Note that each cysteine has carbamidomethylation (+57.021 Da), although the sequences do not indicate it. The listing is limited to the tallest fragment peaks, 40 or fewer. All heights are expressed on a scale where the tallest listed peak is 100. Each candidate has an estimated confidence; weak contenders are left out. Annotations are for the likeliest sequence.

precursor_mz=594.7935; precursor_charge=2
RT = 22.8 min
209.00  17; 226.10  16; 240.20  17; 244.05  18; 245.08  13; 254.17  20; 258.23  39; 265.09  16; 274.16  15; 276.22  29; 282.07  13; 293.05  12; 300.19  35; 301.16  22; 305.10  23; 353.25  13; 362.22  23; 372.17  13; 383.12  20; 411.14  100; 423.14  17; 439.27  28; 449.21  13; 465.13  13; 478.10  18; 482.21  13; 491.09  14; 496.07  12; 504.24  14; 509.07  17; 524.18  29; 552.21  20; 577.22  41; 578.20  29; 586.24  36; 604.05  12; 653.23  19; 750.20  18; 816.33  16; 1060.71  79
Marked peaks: 276.22 [y2 +EK], 439.27 [y3 +Y], 552.21 [y4 +L], 653.23 [y5 +T], 816.33 [y6 +Y], 1060.71 [y8 +DE], 244.05 [b2 +KD], 750.20 [b6], 226.10 [b2-18]
Interpretation: KDEYTLYEK
Certainty: 0.99
Also possible: none
Formula: C54H81N11O19
Monoisotopic mass: 1187.5710 Da
Mass error: +1.2 ppm
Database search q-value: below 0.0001
Protein match: Rifampicin phosphotransferase (rph, O34309)
Position in protein: 729-737
Species: Bacillus subtilis
Order not fixed by the main ion series: E8-K9

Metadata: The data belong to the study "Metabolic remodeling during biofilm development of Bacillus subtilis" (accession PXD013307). Sample origin: Bacillus subtilis subsp. subtilis NCIB 3610 = ATCC 6051 = DSM 10. Sample details: strain: NCIB 3610; material: pellicle biofilm cells; time: 32 h. Enzyme: trypsin. Peptide fragmentation: HCD. Low-resolution MS/MS; allow 0.5 m/z on fragment masses.